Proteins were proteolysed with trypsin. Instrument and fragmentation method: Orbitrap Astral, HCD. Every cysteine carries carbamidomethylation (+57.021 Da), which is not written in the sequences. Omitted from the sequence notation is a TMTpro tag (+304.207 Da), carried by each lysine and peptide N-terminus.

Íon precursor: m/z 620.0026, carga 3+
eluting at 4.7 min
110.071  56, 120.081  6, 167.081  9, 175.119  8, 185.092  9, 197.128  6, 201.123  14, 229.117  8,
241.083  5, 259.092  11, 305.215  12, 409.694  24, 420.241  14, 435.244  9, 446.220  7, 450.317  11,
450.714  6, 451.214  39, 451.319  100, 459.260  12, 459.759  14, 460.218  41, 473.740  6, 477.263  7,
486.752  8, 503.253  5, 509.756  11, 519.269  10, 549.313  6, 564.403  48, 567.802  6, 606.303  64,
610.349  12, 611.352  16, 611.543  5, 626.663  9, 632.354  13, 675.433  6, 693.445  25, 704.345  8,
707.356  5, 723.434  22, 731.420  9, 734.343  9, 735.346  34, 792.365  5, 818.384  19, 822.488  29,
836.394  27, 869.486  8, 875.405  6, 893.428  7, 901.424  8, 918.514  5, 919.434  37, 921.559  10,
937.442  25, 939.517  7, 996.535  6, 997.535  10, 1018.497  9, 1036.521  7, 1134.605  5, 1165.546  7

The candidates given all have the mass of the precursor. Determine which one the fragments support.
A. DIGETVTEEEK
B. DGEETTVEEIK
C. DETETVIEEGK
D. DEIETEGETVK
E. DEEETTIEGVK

DGEETTVEEIK, listed as B. Matched b and y ions by option: 2 for A, 12 for B, 2 for C, 2 for D and 2 for E.

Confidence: 0.99
Annotated peaks:
* 451.319 = y1
* 606.303 = b3
* 564.403 = y2
* 919.434 = b6-H2O
* 735.346 = b4
* 822.488 = y4
* 836.394 = b5
* 937.442 = b6
* 693.445 = y3
* 818.384 = b5-H2O
* 201.123 = TV internal
* 420.241 = b1
* 305.215 = cleaved tag
* 259.092 = EE internal
* 921.559 = y5
* 1018.497 = b7-H2O
* 229.117 = VE internal
* 477.263 = b2
* 1165.546 = b8
* 675.433 = y3-H2O
* 241.083 = EE-H2O internal
* 707.356 = a4